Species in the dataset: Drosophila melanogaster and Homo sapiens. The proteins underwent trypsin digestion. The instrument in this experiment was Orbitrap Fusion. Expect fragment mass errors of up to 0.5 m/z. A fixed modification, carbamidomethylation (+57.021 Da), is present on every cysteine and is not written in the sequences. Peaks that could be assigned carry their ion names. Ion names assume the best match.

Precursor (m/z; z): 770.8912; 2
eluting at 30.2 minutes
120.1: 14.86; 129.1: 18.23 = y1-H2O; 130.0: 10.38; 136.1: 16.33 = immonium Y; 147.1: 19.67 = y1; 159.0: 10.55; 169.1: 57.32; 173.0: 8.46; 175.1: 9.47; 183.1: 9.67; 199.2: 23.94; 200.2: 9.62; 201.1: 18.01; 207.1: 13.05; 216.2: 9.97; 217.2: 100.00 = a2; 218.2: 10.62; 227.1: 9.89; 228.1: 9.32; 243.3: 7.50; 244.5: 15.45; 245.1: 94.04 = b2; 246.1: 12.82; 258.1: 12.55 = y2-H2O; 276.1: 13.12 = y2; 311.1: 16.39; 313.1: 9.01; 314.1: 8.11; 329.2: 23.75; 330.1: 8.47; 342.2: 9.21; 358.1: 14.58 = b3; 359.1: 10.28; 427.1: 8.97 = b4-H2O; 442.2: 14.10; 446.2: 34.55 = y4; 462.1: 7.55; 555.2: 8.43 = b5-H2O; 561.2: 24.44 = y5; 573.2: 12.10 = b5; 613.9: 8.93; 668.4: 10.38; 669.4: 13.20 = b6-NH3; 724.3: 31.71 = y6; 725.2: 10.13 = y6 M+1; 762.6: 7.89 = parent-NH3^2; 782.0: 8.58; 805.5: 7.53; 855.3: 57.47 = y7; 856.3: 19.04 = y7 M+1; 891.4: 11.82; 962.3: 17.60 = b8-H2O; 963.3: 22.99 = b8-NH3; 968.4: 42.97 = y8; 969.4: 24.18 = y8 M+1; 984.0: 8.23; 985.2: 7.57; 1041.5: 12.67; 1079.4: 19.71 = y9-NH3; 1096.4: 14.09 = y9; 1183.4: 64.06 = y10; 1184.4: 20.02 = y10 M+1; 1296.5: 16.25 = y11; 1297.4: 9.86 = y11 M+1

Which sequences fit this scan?
LMISQLMYDGLEK
Confidence: 0.99

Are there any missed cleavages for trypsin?
Missed sites: 0.

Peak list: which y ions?
y1, y2, y4, y5, y6, y7, y8, y9, y10 and y11.